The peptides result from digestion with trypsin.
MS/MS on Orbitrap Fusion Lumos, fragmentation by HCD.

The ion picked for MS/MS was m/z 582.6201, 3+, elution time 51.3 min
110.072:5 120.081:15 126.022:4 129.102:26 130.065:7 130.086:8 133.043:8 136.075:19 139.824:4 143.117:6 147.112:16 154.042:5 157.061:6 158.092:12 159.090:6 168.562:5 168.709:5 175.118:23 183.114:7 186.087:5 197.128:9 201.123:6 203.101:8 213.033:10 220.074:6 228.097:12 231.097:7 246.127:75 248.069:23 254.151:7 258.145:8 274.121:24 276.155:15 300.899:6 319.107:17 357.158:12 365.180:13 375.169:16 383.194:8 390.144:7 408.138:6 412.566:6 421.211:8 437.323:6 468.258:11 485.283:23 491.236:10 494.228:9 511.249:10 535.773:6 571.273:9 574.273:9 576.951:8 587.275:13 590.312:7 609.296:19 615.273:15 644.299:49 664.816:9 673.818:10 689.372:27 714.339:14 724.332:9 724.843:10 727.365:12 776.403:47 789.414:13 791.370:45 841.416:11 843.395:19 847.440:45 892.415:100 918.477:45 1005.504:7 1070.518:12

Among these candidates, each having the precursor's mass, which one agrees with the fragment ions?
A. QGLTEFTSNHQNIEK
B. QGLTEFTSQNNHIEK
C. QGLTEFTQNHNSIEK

Result: C, QGLTEFTQNHNSIEK. Counting the matched b and y ions gives 8 for A, 8 for B and 10 for C.

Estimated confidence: high
Explained peaks:
imm H	110.072
imm F	120.081
y1-18	129.102
y1-17	130.086
y1	147.112
a2	158.092
b2	186.087
y2-18	258.145
y2	276.155
b4-17	383.194
y7^2+	421.211
b5-18	511.249
y5	590.312
y10^2+	609.296
y11-18^2+	664.816
y11^2+	673.818
y6	727.365
b14-18^2+	791.370
y7	841.416
y9	1070.518
Probably co-isolated: C[+57.0215]LTFGGPEER [z=2] - y1 175.118, b2 274.121, b3 375.169, y5 587.275, y6 644.299, y8 892.415